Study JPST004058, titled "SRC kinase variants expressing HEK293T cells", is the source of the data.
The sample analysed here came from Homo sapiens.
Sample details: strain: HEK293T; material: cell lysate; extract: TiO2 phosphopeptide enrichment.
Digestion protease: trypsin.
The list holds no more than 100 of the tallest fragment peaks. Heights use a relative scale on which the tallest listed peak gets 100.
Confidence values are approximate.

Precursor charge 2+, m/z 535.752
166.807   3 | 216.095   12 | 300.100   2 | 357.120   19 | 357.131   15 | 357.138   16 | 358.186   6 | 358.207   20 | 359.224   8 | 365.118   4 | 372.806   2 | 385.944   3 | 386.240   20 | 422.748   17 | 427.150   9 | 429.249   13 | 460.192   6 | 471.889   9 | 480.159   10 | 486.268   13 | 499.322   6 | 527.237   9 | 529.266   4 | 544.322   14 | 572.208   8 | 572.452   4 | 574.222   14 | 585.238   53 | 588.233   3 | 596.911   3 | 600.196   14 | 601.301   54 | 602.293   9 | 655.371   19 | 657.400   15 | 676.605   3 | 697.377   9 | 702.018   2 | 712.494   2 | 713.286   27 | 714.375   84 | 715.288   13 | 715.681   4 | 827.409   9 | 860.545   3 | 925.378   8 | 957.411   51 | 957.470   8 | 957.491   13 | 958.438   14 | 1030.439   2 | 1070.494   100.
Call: IY[+79.9663]LDGAPNK [99%]
Elemental formula: C45H72N11O17P
Monoisotopic mass: 1069.4845 Da
Intensity explained: 56%
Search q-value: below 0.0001
Precursor neutral mass: 1069.489 Da
Fragment ions: b2 at 357.120, y3 at 358.207, y4 at 429.249, y5 at 486.268, parent-NH3^2 at 527.237, b4 at 585.238, y6 at 601.301, b6 at 713.286, y7 at 714.375, y8 at 957.411, parent at 1070.494